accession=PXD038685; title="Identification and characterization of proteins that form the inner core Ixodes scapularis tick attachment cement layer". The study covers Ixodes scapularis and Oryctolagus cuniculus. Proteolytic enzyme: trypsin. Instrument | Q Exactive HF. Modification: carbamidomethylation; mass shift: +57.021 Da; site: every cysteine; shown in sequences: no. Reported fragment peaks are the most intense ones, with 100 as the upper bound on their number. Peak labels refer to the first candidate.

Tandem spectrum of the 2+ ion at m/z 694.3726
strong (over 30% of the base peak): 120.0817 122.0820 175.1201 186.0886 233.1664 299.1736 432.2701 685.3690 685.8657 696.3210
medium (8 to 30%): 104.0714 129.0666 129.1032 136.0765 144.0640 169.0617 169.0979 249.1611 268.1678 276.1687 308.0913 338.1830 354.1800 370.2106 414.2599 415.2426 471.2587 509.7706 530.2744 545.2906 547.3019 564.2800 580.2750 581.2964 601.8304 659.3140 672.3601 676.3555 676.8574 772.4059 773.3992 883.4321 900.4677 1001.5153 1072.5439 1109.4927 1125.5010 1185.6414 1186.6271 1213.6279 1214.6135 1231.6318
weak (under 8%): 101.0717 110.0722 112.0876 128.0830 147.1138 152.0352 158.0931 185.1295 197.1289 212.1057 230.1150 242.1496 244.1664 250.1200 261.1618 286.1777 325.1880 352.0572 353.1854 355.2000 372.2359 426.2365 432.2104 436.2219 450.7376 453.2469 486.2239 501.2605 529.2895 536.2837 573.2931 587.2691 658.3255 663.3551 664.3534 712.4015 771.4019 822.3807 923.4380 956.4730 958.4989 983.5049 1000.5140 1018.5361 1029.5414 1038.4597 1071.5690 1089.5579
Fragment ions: 175.1201 [y1], 432.2701 [y3], 547.3019 [y4], 1018.5361 [y8], 509.7706 [y8++], 545.2906 [y9++], 601.8304 [y10++], 186.0886 [b2], 299.1736 [b3], 370.2106 [b4], 471.2587 [b5], 712.4015 [b7], 956.4730 [b9], 1213.6279 [b11], 414.2599 [y3-H2O], 415.2426 [y3-NH3], 529.2895 [y4-H2O], 530.2744 [y4-NH3], 658.3255 [y5-H2O], 659.3140 [y5-NH3], 772.4059 [y6-NH3], 450.7376 [y7-NH3++], 1000.5140 [y8-H2O], 1001.5153 [y8-NH3], 501.2605 [y8-NH3++], 1071.5690 [y9-H2O], 1072.5439 [y9-NH3], 536.2837 [y9-H2O++], 169.0617 [b2-NH3], 353.1854 [b4-NH3], 453.2469 [b5-H2O], 158.0931 [a2], 685.3690 [p-H2O++], 685.8657 [p-NH3++], 185.1295 [internal LA], 212.1057 [internal TQ-H2O], 230.1150 [internal TQ], 242.1496 [internal QL], 268.1678 [internal LAT-H2O], 286.1777 [internal LAT], 486.2239 [internal QLED], 101.0717 [imm Q], 112.0876 [imm R-NH3]
Assignment: GQLATQLEDTRR [0.99]
Molecular formula: C56H98N20O21 | Calculated monoisotopic mass: 1386.7215 Da | Share of listed intensity explained: 53% | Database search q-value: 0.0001